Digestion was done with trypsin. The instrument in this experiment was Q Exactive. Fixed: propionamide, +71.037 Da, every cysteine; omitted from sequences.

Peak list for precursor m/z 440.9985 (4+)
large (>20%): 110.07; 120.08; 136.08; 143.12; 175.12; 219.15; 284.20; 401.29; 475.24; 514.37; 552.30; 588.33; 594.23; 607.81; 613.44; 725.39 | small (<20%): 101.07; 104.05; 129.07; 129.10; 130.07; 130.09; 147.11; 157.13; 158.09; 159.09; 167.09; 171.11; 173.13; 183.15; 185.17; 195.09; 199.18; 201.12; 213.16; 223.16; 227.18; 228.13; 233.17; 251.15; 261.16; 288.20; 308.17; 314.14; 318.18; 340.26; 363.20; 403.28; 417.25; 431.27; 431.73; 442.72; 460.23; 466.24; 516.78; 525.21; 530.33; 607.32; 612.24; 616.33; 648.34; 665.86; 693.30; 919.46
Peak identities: y1 +R = 175.12; y4 +GGW = 475.24; y5 +I = 588.33; y6 +H = 725.39; y6++ = 363.20; y7++ +H = 431.73; y8 +G = 919.46; y8++ = 460.23; y9++ +L = 516.78; y10++ +A = 552.30; y11++ +Q = 616.33; y12++ +V = 665.86; b2 +LG = 171.11; b3 +L = 284.20; b4 +F = 431.27; b5 +V = 530.33; y1-NH3 = 158.09; y11-NH3++ = 607.81; a2 = 143.12; int. GH-CO = 167.09; int. GH = 195.09; int. HI-CO = 223.16; int. VQ = 228.13; int. LF-CO = 233.17; int. HI = 251.15; int. LF = 261.16; int. LGH = 308.17; int. GLF = 318.18; imm. Q = 101.07; imm. H = 110.07; imm. F = 120.08; imm. W = 159.09
Candidate: LGLFVQALGHHIGGWR
Confidence in the match: almost certain
Modified residues: none
Precursor error: +0.8 ppm
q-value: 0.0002